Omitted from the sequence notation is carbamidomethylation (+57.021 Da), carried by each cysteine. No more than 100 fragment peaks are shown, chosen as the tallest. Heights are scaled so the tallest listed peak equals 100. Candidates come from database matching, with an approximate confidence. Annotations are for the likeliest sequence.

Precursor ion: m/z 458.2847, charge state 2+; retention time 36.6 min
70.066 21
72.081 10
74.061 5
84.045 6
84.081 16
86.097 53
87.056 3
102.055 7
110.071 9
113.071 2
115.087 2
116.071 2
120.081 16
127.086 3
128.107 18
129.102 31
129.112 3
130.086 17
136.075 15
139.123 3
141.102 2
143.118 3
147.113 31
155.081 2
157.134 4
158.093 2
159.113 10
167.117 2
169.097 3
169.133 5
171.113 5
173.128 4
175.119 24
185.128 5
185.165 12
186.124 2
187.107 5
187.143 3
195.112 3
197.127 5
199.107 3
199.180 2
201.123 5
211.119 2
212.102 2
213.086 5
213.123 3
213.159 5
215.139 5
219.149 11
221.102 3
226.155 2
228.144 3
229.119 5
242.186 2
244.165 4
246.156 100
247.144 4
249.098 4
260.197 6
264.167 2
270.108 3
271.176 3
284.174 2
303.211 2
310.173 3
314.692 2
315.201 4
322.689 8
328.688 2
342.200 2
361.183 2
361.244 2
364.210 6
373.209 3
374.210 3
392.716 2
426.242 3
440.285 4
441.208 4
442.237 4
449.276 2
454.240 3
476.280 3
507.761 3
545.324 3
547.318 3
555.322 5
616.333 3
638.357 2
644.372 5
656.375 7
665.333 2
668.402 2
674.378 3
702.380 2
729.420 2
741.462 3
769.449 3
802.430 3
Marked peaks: 147.11 -> y1, 260.20 -> y2, 361.24 -> y3, 442.24 -> b4, 555.32 -> b5, 656.38 -> b6, 328.69 -> b6++, 769.45 -> b7, 129.10 -> y1-H2O, 130.09 -> y1-NH3, 242.19 -> y2-H2O, 638.36 -> b6-H2O, 741.46 -> a7, 449.28 -> parent-H2O++, 74.06 -> immonium T, 84.08 -> immonium K-NH3, 86.10 -> immonium L/I, 129.11 -> immonium R
Best hit: GRDLLTLK
Match probability: 0.45
Also possible: TPRSLTLK [0.15]

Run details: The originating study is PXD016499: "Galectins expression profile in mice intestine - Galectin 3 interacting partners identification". This sample is of Mus musculus origin. Experimental condition: strain: C57BL/6; material: jejunum enterocytes. Enzyme: trypsin. The method of fragmentation was HCD.